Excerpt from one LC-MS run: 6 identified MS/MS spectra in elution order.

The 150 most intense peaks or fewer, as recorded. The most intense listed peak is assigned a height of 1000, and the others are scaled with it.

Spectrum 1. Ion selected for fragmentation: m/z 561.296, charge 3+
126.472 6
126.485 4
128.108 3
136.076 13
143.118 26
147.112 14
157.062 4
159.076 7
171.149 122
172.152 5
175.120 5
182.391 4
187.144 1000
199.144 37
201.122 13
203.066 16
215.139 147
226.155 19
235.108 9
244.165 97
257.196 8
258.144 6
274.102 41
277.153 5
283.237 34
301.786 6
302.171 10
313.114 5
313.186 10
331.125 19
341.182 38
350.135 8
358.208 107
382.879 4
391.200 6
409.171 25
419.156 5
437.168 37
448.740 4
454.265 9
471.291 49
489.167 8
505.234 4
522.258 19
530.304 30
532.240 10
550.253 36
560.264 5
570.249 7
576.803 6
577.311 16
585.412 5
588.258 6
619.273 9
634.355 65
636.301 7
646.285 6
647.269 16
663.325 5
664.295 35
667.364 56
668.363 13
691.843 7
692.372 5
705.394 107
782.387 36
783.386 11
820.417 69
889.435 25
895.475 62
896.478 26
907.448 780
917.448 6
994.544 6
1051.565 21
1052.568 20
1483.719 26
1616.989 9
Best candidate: VVTGGDTGVIDHGLNAR with an M+1 precursor [probable]
Calculated monoisotopic mass: 1679.8591 Da
Explained intensity: 13%
Bonds covered: 8 of 16
From protein: Amidohydrolase-related domain-containing protein (SMACR_05765, A0A8S8ZPP5)
Marked peaks: [(175.120, "y1"), (530.304, "y5"), (667.364, "y6"), (782.387, "y7"), (895.475, "y8"), (994.544, "y9"), (1051.565, "y10"), (199.144, "b2"), (171.149, "a2"), (172.152, "a2 iso1"), (668.363, "y6 iso1"), (783.386, "y7 iso1"), (896.478, "y8 iso1"), (1052.568, "y10 iso1")]

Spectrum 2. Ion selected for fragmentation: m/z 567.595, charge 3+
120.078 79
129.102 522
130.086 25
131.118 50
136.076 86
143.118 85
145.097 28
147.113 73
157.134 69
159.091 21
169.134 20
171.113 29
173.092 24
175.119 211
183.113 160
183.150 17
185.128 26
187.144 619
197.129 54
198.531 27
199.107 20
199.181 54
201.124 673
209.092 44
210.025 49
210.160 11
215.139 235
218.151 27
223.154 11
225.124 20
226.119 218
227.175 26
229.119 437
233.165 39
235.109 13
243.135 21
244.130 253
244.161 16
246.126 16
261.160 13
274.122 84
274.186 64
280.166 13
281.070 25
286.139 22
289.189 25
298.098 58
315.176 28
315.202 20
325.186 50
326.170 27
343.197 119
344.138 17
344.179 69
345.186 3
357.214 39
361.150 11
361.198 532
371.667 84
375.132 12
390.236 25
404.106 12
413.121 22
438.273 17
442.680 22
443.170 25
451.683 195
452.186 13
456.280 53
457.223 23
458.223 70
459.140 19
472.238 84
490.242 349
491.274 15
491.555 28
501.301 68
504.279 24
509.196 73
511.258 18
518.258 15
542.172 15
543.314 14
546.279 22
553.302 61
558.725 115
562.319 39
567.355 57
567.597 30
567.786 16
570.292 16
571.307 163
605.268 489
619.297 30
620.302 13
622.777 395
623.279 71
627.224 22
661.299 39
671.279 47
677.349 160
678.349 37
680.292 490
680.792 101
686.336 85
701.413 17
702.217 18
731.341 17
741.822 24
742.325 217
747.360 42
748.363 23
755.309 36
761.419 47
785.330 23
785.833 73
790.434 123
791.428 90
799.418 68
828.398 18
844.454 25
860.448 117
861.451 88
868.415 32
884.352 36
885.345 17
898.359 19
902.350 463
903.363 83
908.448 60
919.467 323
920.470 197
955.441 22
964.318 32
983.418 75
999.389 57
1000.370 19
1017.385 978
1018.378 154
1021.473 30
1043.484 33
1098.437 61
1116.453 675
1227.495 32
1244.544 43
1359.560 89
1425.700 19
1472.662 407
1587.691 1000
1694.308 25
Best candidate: IDIDKVDC[+57.0215]HDEWR [secure]
Calculated monoisotopic mass: 1699.7624 Da
Explained intensity: 59%
Bonds covered: 12 of 12
From protein: Uncharacterized protein (SMACR_09337, A0A8S8ZER1)
Marked peaks: [(175.119, "y1"), (361.198, "y2"), (490.242, "y3"), (605.268, "y4"), (742.325, "y5"), (371.667, "y5 2+"), (902.350, "y6"), (451.683, "y6 2+"), (1017.385, "y7"), (509.196, "y7 2+"), (1116.453, "y8"), (558.725, "y8 2+"), (1244.544, "y9"), (622.777, "y9 2+"), (680.292, "y10 2+"), (1472.662, "y11"), (491.555, "y11 3+"), (1587.691, "y12"), (229.119, "b2"), (799.418, "b7"), (884.352, "y6-H2O"), (442.680, "y6-H2O 2+"), (443.170, "y6-NH3 2+"), (1098.437, "y8-H2O"), (671.279, "y10-H2O 2+"), (785.833, "y12-NH3 2+"), (201.124, "a2"), (567.597, "parent 3+"), (244.130, "int DK"), (298.098, "int C[+57.0215]H"), (343.197, "int DKV"), (357.214, "int IDK"), (375.132, "int VDC[+57.0215]"), (413.121, "int DC[+57.0215]H"), (456.280, "int IDKV"), (458.223, "int DKVD"), (472.238, "int DIDK"), (159.091, "imm. W"), (452.186, "y6 2+ iso1"), (623.279, "y9 2+ iso1"), (680.792, "y10 2+ iso1")]

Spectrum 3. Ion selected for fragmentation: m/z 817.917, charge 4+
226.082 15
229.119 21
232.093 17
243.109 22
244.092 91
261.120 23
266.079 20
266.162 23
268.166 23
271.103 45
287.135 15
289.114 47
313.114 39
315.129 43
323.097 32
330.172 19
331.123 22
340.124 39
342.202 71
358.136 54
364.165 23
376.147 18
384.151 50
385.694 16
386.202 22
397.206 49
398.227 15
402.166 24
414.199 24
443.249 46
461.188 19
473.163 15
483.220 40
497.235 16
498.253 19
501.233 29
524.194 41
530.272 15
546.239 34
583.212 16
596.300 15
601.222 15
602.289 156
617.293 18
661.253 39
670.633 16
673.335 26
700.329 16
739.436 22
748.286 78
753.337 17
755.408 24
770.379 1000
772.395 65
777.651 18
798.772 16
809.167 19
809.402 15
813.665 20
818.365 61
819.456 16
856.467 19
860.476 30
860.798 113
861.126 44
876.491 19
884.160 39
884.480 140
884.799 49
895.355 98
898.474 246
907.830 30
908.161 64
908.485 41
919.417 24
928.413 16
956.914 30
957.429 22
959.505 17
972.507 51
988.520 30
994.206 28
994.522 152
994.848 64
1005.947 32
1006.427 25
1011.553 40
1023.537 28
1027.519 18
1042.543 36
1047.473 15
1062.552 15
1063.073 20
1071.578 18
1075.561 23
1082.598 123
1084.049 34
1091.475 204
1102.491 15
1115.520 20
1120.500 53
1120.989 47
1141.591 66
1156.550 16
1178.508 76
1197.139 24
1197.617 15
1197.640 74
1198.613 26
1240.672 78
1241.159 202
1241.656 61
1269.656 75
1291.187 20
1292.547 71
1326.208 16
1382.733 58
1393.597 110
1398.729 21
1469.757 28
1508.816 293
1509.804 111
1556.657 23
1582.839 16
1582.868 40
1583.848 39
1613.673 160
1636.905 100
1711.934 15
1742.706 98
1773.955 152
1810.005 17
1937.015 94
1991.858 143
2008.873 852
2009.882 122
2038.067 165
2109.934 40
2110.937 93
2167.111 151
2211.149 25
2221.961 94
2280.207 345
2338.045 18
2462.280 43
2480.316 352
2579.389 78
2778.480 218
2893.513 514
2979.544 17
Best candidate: GSGSSN[+0.9840]GAAVSILETYHKPTLDAIKPAPGASDR [probable]
Calculated monoisotopic mass: 3267.6371 Da
Explained intensity: 53%
Bonds covered: 24 of 32
From protein: Superoxide dismutase 1 copper chaperone (SMACR_02125, A0A8S8ZUX1)
Marked peaks: [(602.289, "y6"), (673.335, "y7"), (770.379, "y8"), (385.694, "y8 2+"), (898.474, "y9"), (1011.553, "y10"), (1082.598, "y11"), (1197.640, "y12"), (1508.816, "y15"), (1636.905, "y16"), (1773.955, "y17"), (1937.015, "y18"), (2038.067, "y19"), (2167.111, "y20"), (1084.049, "y20 2+"), (2280.207, "y21"), (1197.139, "y22 2+"), (2480.316, "y23"), (1240.672, "y23 2+"), (2579.389, "y24"), (860.476, "y24 3+"), (884.160, "y25 3+"), (907.830, "y26 3+"), (2778.480, "y27"), (2893.513, "y28"), (289.114, "b4"), (376.147, "b5"), (1382.733, "b28 2+"), (2979.544, "b31"), (994.522, "y10-NH3"), (1075.561, "y20-NH3 2+"), (2462.280, "y23-H2O"), (271.103, "b4-H2O"), (358.136, "b5-H2O"), (473.163, "b6-H2O"), (601.222, "b8-H2O"), (1027.519, "b21-H2O 2+"), (1241.159, "b25-H2O 2+"), (261.120, "a4"), (813.665, "parent-NH3 4+"), (229.119, "int LD"), (232.093, "int SGS"), (244.092, "int N[+0.9840]GA"), (266.162, "int HK"), (315.129, "int N[+0.9840]GAA"), (331.123, "int SN[+0.9840]GA"), (443.249, "int SILE"), (498.253, "int PTLDA"), (530.272, "int TYHK"), (908.161, "y26 3+ iso1"), (1241.656, "b25-H2O 2+ iso1")]

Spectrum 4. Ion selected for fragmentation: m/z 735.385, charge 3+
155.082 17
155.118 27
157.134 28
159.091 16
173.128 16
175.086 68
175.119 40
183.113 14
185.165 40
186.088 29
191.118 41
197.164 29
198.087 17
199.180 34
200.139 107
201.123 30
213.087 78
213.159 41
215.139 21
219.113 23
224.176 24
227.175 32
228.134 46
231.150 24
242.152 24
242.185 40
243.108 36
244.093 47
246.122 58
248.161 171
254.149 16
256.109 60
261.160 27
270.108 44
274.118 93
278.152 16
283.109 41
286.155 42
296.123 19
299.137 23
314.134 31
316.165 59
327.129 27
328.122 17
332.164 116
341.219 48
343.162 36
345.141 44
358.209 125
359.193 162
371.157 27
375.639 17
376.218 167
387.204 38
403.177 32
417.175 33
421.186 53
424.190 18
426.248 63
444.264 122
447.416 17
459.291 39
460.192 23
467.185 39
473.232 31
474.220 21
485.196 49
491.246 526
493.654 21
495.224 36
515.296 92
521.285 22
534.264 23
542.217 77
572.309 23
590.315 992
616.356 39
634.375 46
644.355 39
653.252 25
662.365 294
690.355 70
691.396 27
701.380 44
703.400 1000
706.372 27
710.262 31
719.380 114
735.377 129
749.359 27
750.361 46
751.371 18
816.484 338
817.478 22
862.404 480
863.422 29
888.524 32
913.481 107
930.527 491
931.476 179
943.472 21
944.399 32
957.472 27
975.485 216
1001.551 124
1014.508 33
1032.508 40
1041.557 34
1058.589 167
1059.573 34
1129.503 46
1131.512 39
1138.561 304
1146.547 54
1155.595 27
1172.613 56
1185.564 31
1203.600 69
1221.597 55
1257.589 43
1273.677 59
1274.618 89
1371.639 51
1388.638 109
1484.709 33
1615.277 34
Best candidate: KIW[+15.9949]AFGPDTNGANLLVDQTK [probable]
Calculated monoisotopic mass: 2203.1273 Da
Explained intensity: 73%
Bonds covered: 16 of 19
From protein: Elongation factor 2 (SMACR_00852, A0A8S9A7J5)
Marked peaks: [(248.161, "y2"), (376.218, "y3"), (491.246, "y4"), (246.122, "y4 2+"), (590.315, "y5"), (703.400, "y6"), (816.484, "y7"), (930.527, "y8"), (1001.551, "y9"), (1058.589, "y10"), (1172.613, "y11"), (1273.677, "y12"), (242.185, "b2"), (444.264, "b3"), (515.296, "b4"), (662.365, "b5"), (719.380, "b6"), (931.476, "b8"), (1032.508, "b9"), (1146.547, "b10"), (1203.600, "b11"), (1274.618, "b12"), (1388.638, "b13"), (358.209, "y3-H2O"), (359.193, "y3-NH3"), (473.232, "y4-H2O"), (474.220, "y4-NH3"), (572.309, "y5-H2O"), (913.481, "y8-NH3"), (1041.557, "y10-NH3"), (521.285, "y10-NH3 2+"), (1155.595, "y11-NH3"), (224.176, "b2-H2O"), (426.248, "b3-H2O"), (644.355, "b5-H2O"), (701.380, "b6-H2O"), (1014.508, "b9-H2O"), (1185.564, "b11-H2O"), (1257.589, "b12-NH3"), (1371.639, "b13-NH3"), (1484.709, "b14-NH3"), (634.375, "a5"), (691.396, "a6"), (155.082, "int GP"), (185.165, "int LV-CO"), (186.088, "int AN"), (191.118, "int AF-CO"), (199.180, "int LL-CO"), (200.139, "int NL-CO"), (213.087, "int PD"), (213.159, "int LV"), (219.113, "int AF"), (227.175, "int LL"), (228.134, "int NL"), (243.108, "int NGA"), (244.093, "int DQ"), (270.108, "int GPD"), (274.118, "int W[+15.9949]A"), (296.123, "int PDT-H2O"), (314.134, "int PDT"), (316.165, "int IW[+15.9949]"), (327.129, "int DQT-H2O"), (341.219, "int NLL"), (343.162, "int VDQ"), (345.141, "int DQT"), (371.157, "int GPDT"), (387.204, "int IW[+15.9949]A"), (417.175, "int FGPD"), (421.186, "int W[+15.9949]AF"), (485.196, "int PDTNG"), (159.091, "imm. W")]

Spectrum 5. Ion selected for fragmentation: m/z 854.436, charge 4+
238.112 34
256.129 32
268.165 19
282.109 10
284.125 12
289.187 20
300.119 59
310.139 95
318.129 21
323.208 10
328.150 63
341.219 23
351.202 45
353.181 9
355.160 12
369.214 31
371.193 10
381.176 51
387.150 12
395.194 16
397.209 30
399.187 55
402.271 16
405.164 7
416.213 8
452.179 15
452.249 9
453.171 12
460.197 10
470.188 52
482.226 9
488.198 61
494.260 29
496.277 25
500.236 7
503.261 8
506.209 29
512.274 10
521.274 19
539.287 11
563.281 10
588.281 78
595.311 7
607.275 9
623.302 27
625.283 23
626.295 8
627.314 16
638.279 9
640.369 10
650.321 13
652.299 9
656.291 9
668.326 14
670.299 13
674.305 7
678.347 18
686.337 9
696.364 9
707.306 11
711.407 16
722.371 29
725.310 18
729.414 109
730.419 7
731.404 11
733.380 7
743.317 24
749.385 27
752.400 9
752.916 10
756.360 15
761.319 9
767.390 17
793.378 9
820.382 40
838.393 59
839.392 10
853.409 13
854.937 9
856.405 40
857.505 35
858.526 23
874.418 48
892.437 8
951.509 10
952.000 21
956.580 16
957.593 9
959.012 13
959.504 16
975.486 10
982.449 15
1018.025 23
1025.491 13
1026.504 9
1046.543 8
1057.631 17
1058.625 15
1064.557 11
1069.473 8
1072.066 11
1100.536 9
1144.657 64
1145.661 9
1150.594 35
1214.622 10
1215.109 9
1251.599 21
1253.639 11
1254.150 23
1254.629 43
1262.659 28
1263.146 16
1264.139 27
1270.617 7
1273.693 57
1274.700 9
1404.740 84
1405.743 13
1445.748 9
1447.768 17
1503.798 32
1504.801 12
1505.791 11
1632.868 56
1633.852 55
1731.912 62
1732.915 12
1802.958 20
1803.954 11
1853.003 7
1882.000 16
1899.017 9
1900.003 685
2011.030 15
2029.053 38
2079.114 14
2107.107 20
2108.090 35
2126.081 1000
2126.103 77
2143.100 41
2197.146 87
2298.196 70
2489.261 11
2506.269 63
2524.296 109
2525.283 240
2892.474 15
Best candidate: STESTPASIP[+15.9949]ETAPEPAVEVMESTVKPTEIAAK with an M+1 precursor [probable]
Calculated monoisotopic mass: 3412.6807 Da
Explained intensity: 45%
Bonds covered: 23 of 32
From protein: Uncharacterized protein (SMACR_03978, A0A8S9A0S3)
Marked peaks: [(289.187, "y3"), (402.271, "y4"), (729.414, "y7"), (857.505, "y8"), (956.580, "y9"), (1057.631, "y10"), (1144.657, "y11"), (1273.693, "y12"), (1404.740, "y13"), (1503.798, "y14"), (752.400, "y14 2+"), (1632.868, "y15"), (1731.912, "y16"), (1802.958, "y17"), (1900.003, "y18"), (2029.053, "y19"), (2126.103, "y20"), (2197.146, "y21"), (2298.196, "y22"), (318.129, "b3"), (405.164, "b4"), (506.209, "b5"), (674.305, "b7"), (874.418, "b9"), (711.407, "y7-H2O"), (1882.000, "y18-H2O"), (2011.030, "y19-H2O"), (2108.090, "y20-H2O"), (1445.748, "y28-H2O 2+"), (300.119, "b3-H2O"), (387.150, "b4-H2O"), (488.198, "b5-H2O"), (656.291, "b7-H2O"), (743.317, "b8-H2O"), (856.405, "b9-H2O"), (256.129, "int PAS"), (268.165, "int PAV"), (310.139, "int PTE-H2O"), (328.150, "int PTE"), (369.214, "int PASI"), (395.194, "int APEP"), (397.209, "int EPAV"), (399.187, "int ETAP"), (494.260, "int PEPAV"), (496.277, "int PAVEV"), (512.274, "int PTEIA"), (623.302, "int PEPAVE"), (627.314, "int PAVEVM"), (730.419, "y7 iso1"), (1145.661, "y11 iso1"), (1274.700, "y12 iso1"), (1405.743, "y13 iso1"), (1504.801, "y14 iso1"), (1732.915, "y16 iso1"), (1803.954, "y17 iso1")]

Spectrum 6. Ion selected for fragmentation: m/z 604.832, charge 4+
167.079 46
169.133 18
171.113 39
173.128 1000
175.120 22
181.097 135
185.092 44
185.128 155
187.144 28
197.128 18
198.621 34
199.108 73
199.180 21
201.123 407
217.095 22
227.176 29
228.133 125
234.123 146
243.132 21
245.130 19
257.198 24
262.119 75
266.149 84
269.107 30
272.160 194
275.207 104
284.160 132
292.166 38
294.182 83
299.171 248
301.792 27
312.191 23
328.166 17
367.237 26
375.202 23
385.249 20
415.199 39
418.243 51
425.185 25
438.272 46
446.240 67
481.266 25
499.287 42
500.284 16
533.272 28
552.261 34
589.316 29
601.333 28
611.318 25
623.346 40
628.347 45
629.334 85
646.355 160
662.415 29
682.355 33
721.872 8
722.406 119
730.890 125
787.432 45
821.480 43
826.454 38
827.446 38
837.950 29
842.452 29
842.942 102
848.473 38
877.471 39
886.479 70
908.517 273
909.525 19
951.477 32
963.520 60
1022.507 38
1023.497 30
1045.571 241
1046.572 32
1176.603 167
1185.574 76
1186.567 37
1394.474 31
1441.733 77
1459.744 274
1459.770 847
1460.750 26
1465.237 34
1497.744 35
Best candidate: SLALNFPTLPSVMHSVVNAYKK [secure]
Calculated monoisotopic mass: 2415.2984 Da
Explained intensity: 76%
Bonds covered: 14 of 21
From protein: 60S acidic ribosomal protein P0 (SMACR_00356, A0A8S8ZQ76)
Marked peaks: [(275.207, "y2"), (438.272, "y3"), (623.346, "y5"), (722.406, "y6"), (821.480, "y7"), (908.517, "y8"), (1045.571, "y9"), (1176.603, "y10"), (1459.770, "y13"), (201.123, "b2"), (272.160, "b3"), (385.249, "b4"), (499.287, "b5"), (646.355, "b6"), (257.198, "y2-H2O"), (721.872, "y13-NH3 2+"), (877.471, "y16-NH3 2+"), (367.237, "b4-H2O"), (628.347, "b6-H2O"), (629.334, "b6-NH3"), (826.454, "b8-H2O"), (173.128, "a2"), (167.079, "int PS-H2O"), (171.113, "int PT-CO"), (181.097, "int PT-H2O"), (185.092, "int PS"), (185.128, "int LA"), (199.108, "int PT"), (228.133, "int LN"), (234.123, "int NF-CO"), (245.130, "int FP"), (262.119, "int NF"), (266.149, "int PSV-H2O"), (269.107, "int MH"), (284.160, "int PSV"), (292.166, "int YK"), (294.182, "int PTL-H2O"), (299.171, "int ALN"), (312.191, "int PTL"), (375.202, "int LNF"), (415.199, "int PSVM"), (446.240, "int ALNF"), (552.261, "int PSVMH"), (909.525, "y8 iso1"), (1046.572, "y9 iso1")]

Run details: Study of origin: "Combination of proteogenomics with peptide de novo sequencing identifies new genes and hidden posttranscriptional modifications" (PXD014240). Sample source (organism): Sordaria macrospora. Experimental condition: strain: R19027 (wild type); genotype: wild type; genome: PRJNA391581; material: mycelium; time: 7 days; medium: BMM liquid medium; method: trypsin digestion, pH 8. Protease: trypsin.